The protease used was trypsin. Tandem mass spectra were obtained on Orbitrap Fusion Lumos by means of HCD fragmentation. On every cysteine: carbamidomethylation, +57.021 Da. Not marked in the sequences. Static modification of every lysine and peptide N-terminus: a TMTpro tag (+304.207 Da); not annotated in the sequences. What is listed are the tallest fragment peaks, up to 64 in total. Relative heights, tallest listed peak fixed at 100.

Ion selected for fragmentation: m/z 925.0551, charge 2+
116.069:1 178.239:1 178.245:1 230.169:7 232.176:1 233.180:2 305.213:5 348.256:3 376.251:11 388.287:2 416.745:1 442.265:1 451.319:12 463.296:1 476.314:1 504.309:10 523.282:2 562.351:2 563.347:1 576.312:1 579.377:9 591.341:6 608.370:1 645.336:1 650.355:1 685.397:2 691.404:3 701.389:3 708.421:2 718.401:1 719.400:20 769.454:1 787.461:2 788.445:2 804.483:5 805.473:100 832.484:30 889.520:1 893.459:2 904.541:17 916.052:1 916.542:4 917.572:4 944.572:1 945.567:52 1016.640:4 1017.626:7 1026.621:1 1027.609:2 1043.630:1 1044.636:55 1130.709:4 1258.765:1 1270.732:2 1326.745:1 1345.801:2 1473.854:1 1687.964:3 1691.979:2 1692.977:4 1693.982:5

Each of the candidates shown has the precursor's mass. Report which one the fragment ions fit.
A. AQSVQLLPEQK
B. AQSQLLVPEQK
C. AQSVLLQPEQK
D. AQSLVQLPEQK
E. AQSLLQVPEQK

Best fit: B

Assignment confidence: confident
Labelled peaks: y4 at 805.473, b7 at 1044.636, b6 at 945.567, b5 at 832.484, b4 at 719.400, y5 at 904.541, y1 at 451.319, b1 at 376.251, b2 at 504.309, y2 at 579.377, y6 at 1017.626, b3 at 591.341, tag ion at 305.213, a5 at 804.483, y7 at 1130.709, a6 at 917.572, p-NH3 2+ at 916.542, a7 at 1016.640, a1 at 348.256, b4-H2O at 701.389, a4 at 691.404, y9 at 1345.801, b7-NH3 at 1027.609, y2-NH3 at 562.351, y3 at 708.421, y4-NH3 at 788.445, y4-H2O at 787.461, b9 at 1270.732, y10 at 1473.854, a2 at 476.314, a3 at 563.347, b7-H2O at 1026.621, p-H2O 2+ at 916.052, y8 at 1258.765, int. SQLL at 442.265